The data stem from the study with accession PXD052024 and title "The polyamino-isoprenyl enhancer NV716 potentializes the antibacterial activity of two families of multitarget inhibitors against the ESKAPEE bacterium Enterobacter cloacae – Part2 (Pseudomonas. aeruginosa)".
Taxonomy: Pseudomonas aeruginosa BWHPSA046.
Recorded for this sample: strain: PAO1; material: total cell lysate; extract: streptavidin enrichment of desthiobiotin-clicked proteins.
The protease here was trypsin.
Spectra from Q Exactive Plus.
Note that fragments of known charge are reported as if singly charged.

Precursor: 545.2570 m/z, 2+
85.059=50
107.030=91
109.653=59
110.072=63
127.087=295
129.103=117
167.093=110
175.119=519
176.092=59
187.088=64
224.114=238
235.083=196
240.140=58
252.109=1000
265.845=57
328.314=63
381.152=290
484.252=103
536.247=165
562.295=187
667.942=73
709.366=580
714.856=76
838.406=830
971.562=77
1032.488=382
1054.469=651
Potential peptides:
1) GH(cam)EFGATTGR: 65%
2) (cam)-GHEFGATTGR: 25%
The fragments leave the site open.
Source protein: Adenylosuccinate synthetase (purA, Q9HUM6) | Measured neutral mass: 1088.499 Da
Ion assignments, assuming the first:
110.072 → immonium H
175.119 → y1
224.114 → a2
252.109 → b2
381.152 → b3
536.247 → precursor-H2O^2
562.295 → y6
709.366 → y7
838.406 → y8
1032.488 → y9